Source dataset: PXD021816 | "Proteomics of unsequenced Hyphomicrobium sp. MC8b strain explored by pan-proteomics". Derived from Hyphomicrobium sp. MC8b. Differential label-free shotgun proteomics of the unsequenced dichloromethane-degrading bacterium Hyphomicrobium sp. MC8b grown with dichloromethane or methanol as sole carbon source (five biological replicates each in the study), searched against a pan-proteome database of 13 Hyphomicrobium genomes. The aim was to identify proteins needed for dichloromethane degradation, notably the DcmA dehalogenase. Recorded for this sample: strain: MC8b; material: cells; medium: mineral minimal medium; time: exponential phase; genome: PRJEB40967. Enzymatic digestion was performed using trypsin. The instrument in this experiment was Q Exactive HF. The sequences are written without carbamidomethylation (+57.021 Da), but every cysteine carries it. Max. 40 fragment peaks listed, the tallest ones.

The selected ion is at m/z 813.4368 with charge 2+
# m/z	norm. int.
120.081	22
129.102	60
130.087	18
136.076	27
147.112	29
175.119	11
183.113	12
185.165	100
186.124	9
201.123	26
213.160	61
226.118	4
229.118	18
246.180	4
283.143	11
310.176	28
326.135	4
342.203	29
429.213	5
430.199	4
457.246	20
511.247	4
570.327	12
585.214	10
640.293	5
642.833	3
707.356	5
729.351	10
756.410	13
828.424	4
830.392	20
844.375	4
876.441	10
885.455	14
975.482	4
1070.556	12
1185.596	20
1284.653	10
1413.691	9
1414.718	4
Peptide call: LVEVDGKEWLFYK (confidence 0.99)
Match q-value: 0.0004 | Protein: Propionate CoA-transferase (SAMN04488557_2737, A0A1I7NQ60) | Residues: 155-167 | Neutral mass: 1624.859 Da
Peak assignments: a2 = 185.17, b2 = 213.16, y1-H2O = 129.10, y1 = 147.11, b3 = 342.20, y2 = 310.18, imm(Y) = 136.08, VE-CO internal = 201.12, imm(F) = 120.08, y9 = 1185.60, y3 = 457.25, VE internal = 229.12, y1-NH3 = 130.09, y6 = 885.46, y5 = 756.41, y4 = 570.33, y8 = 1070.56, y10 = 1284.65, y11 = 1413.69, GK internal = 186.12, y11++ = 707.36, EWL internal = 429.21, y10++ = 642.83